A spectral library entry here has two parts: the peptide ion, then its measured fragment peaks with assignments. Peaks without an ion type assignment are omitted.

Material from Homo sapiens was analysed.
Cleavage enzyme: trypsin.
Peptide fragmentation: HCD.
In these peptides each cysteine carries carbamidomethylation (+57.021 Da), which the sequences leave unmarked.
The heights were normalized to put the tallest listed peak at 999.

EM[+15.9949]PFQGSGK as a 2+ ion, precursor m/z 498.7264
120.0809 33 "Imm-F"
129.1024 135 "y1-H2O"
130.0865 41 "y1-NH3"
147.1128 58 "y1"
186.0857 14 "int QG"
186.1238 46 "y2-H2O"
204.1344 85 "y2"
213.0870 313 "b2-CH4SO"
217.1336 369 "int PF-CO"
245.1285 154 "int PF"
259.0747 384 "b2-H2O"
273.1546 16 "y3-H2O"
276.1348 35 "int FQ"
277.0855 99 "b2"
291.1663 81 "y3"
330.1400 50 "int QGSG"
330.1772 70 "y4-H2O"
333.1563 12 "int FQG"
348.1877 383 "y4"
352.1741 31 "y7-NH3++"
356.1284 20 "b3-H2O"
360.6872 252 "y7++"
373.1870 193 "int PFQ"
430.2090 45 "int PFQG"
458.2340 124 "y5-H2O"
459.2199 360 "y5-NH3"
476.2474 199 "y5"
517.2404 40 "int PFQGS"
574.2623 17 "int PFQGSG"
605.3038 19 "y6-H2O"
623.3148 264 "y6"
702.3568 102 "y7-H2O"
720.3674 999 "y7"
ID confidence: confident, 99%

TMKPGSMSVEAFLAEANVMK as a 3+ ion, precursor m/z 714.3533
102.0557 140 "Imm-E"
104.0534 95 "Imm-M"
120.0813 999 "Imm-F"
129.1026 601 "y1-H2O"
130.0864 116 "y1-NH3"
147.1131 199 "y1"
155.0817 30 "int PG"
157.1339 73 "int LA-CO"
159.1133 61 "int SV-CO"
169.0975 88 "int SV-H2O"
173.0924 76 "int EA-CO"
185.1287 92 "int LA"
187.1078 32 "int SV"
191.1180 71 "int AF-CO"
201.0874 87 "int EA"
201.1238 134 "int VE-CO"
205.1013 116 "a2"
214.1194 28 "int NV"
219.1129 76 "int AF"
229.1188 108 "int VE"
233.0956 32 "b2"
233.1651 163 "int FL-CO"
260.1433 79 "y2-H2O"
261.1598 107 "int FL"
278.1535 118 "y2"
300.1557 35 "int VEA"
332.1968 30 "int AFL"
377.2215 65 "y3"
386.1686 37 "int AEAN"
401.6823 62 "b8-H2O++"
414.1987 27 "int EANV"
451.2167 29 "b9-H2O++"
491.2654 97 "y4"
524.7457 27 "b10++"
559.2561 27 "int PGSMSV"
562.3021 197 "y5"
691.3456 254 "y6"
762.3819 617 "y7"
802.3588 83 "b8-H2O"
820.3693 102 "b8"
875.4681 240 "y8"
919.4393 71 "b9"
1022.5380 195 "y9"
1093.5695 84 "y10"
1119.5226 122 "b11"
1222.6116 31 "y11"
1266.5880 79 "b12"
ID confidence: confident, 99%

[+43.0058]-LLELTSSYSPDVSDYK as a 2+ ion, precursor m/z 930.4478
129.1029 48 "a1"
157.0976 148 "b1"
215.1396 91 "int LT"
243.1342 346 "int LE"
270.1811 619 "b2"
310.1758 309 "y2"
356.2163 272 "int LEL"
399.2247 999 "b3"
512.2344 354 "y4"
512.3096 574 "b4"
595.3376 146 "b5-H2O"
611.3060 329 "y5"
613.3583 377 "b5"
726.3282 87 "y6"
823.3767 616 "y7"
910.4231 563 "y8"
1073.4789 468 "y9"
1160.5172 385 "y10"
1247.5258 485 "y11"
1348.6002 464 "y12"
ID confidence: confident, 99%

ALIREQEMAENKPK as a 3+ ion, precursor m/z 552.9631
129.1024 809 "y1-H2O"
130.0869 386 "y1-NH3"
147.1129 662 "y1"
157.1336 601 "a2"
185.1288 130 "b2"
226.1556 418 "y2-H2O"
244.1655 503 "y2"
308.1709 92 "y5++"
420.7339 138 "b7++"
486.3042 112 "y4"
527.2954 83 "int IREQ"
602.2769 91 "y10++"
615.3500 364 "y5"
680.3405 90 "y11++"
686.3875 954 "y6"
711.4206 98 "b6"
727.8727 96 "y12-H2O++"
728.3755 276 "y12-NH3++"
736.8809 760 "y12++"
784.9240 75 "y13-NH3++"
793.4263 124 "y13++"
800.4048 500 "y7-NH3"
812.4651 77 "a7"
817.4370 297 "y7"
840.4592 999 "b7"
946.4649 122 "y8"
971.4951 140 "b8"
ID confidence: confident, 99%